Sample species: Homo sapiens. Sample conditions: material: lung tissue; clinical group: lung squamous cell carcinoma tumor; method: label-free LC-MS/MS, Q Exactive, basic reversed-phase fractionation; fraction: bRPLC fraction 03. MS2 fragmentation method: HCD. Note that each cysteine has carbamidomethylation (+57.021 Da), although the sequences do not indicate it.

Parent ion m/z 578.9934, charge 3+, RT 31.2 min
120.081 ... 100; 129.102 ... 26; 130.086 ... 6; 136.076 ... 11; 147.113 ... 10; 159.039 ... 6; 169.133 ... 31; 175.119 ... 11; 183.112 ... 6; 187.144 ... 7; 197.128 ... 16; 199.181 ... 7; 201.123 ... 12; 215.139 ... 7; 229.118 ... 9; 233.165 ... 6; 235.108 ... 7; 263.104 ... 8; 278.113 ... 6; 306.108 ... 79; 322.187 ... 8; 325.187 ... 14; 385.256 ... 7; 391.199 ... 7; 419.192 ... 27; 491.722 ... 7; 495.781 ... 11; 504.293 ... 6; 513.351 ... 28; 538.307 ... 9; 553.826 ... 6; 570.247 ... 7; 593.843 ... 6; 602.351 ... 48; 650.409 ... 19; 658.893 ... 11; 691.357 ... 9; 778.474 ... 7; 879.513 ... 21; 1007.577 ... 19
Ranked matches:
#1 [+43.0058]-DFLIPVQTQHPIRK (99%)
Mods: carbamylation on the N-terminus; Chemical formula: C79H127N23O21; Theoretical neutral mass: 1733.9577 Da; Mass error: +0.4 ppm; Explained intensity: 80%; Bonds covered: 11 of 13; Protein: Glucose-6-phosphate isomerase (GPI, P06744); Residues: 405-418; Organism: Homo sapiens; Residues the ladder does not order: P11-R13
Fragment ions: {"120.081": "imm F", "306.108": "b2", "602.351": "y10++", "169.133": "PV-CO internal", "513.351": "y4", "419.192": "b3", "129.102": "y1-H2O", "879.513": "y7", "1007.577": "y8", "650.409": "y5", "197.128": "PV internal", "325.187": "PVQ internal", "658.893": "y11++", "495.781": "y8-NH3++", "147.113": "y1", "691.357": "PVQTQH internal", "391.199": "a3", "778.474": "y6", "130.086": "y1-NH3", "593.843": "y10-NH3++", "278.113": "a2", "159.039": "b1", "553.826": "y9++", "504.293": "y8++"}